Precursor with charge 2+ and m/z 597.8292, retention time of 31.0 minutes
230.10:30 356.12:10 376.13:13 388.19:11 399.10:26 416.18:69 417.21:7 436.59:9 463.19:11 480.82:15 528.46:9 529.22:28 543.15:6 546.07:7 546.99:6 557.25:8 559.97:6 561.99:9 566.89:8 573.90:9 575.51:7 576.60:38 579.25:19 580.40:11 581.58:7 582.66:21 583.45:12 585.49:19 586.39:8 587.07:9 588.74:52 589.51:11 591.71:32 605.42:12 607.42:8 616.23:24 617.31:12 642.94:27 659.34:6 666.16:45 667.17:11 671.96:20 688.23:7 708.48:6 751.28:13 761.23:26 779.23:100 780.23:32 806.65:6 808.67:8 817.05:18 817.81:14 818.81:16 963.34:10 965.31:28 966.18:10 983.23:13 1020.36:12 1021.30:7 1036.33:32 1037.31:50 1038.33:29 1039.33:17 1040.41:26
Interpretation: (tmt)-WLSYPSGR
How sure: 99%
Theoretical neutral mass: 1193.6396 Da | Mass error: +3.6 ppm | Bond coverage: 5 of 7 | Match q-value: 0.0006 | Species: Homo sapiens | Precursor neutral mass: 1193.644 Da
Identified fragments:
  579.25 y5
  666.16 y6
  779.23 y7
  529.22 b2
  616.23 b3
  963.34 b6
  1020.36 b7
  399.10 y4-NH3
  388.19 a1
  416.18 y4 or b1
  761.23 b4-H2O or y7-H2O
  588.74 precursor-H2O++
  617.31 b3 iso1
  667.17 y6 iso1
  780.23 y7 iso1
  1021.30 b7 iso1

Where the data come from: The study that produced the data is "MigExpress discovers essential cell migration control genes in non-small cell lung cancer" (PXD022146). Sample origin: Homo sapiens. Urea lysis, in-solution tryptic digestion, SepPAK cleanup, TMT10plex labelling, trimodal mixed-mode fractionation into 32 fractions; DDA multi-notch MS3 on Orbitrap Fusion Lumos, 1 h gradient per fraction. The sample: material: cultured cells (cell lysate); medium: RPMI with 10% FBS. Proteolysis: trypsin. Mass spectrometer Orbitrap Fusion Lumos, fragmentation CID. MS2 resolution: low (0.5 m/z tolerance).